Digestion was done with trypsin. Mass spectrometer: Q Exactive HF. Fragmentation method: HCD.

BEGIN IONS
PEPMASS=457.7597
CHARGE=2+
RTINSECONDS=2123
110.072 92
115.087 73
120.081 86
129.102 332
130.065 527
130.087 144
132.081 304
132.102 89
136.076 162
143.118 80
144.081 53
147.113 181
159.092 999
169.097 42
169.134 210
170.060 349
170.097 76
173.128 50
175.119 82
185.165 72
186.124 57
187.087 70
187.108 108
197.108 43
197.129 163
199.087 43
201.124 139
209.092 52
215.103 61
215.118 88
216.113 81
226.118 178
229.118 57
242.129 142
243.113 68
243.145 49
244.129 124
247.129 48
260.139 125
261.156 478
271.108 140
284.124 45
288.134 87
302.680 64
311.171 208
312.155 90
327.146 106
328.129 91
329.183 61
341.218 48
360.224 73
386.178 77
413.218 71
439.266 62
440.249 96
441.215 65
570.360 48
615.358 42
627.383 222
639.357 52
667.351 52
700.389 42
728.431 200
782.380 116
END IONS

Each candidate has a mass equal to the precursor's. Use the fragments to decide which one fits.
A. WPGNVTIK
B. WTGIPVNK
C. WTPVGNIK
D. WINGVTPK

The peptide is WTGIPVNK (B).

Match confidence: confident
Peaks accounted for: y1-18 129.102, y1-17 130.087, y1 147.113, immonium W 159.092, y2-18 243.145, y2-17 244.129, a2 260.139, y2 261.156, b2 288.134, internal PVN 311.171, b3-18 327.146, y3 360.224, y4-18 439.266, y4-17 440.249, y5 570.360, y6 627.383, y7 728.431